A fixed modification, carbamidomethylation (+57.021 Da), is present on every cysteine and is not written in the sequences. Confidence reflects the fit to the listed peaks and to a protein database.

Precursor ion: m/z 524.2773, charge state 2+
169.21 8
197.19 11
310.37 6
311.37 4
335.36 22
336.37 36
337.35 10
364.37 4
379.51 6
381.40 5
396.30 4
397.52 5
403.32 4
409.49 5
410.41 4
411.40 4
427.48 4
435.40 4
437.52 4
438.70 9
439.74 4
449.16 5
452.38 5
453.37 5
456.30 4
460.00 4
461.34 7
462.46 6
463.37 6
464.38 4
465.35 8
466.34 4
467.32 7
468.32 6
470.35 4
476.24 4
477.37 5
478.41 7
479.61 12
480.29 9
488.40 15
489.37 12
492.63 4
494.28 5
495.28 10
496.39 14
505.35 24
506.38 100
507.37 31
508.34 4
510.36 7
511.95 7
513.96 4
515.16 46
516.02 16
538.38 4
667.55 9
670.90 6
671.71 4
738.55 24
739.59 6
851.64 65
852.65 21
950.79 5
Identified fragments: [(538.38, "y4"), (667.55, "y5 +E"), (738.55, "y6 +A"), (851.64, "y7 +L"), (950.79, "y8 +V"), (197.19, "b2 +PV"), (310.37, "b3 +L"), (381.40, "b4 +A"), (510.36, "b5 +E"), (169.21, "a2"), (515.16, "prec-18(2+)"), (739.59, "y6 M+1"), (852.65, "y7 M+1")]
Plausible peptides:
- PVLAENYNK [0.95]
Mods: none
Monoisotopic mass: 1046.5397 Da
Error: +0.4 ppm
Intensity explained: 30%

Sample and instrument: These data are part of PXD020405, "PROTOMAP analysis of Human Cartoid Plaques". Source species: Homo sapiens. Proteins were digested with trypsin. For these spectra the fragmentation method was CID. The fragment scans are low resolution (about ±0.5 m/z).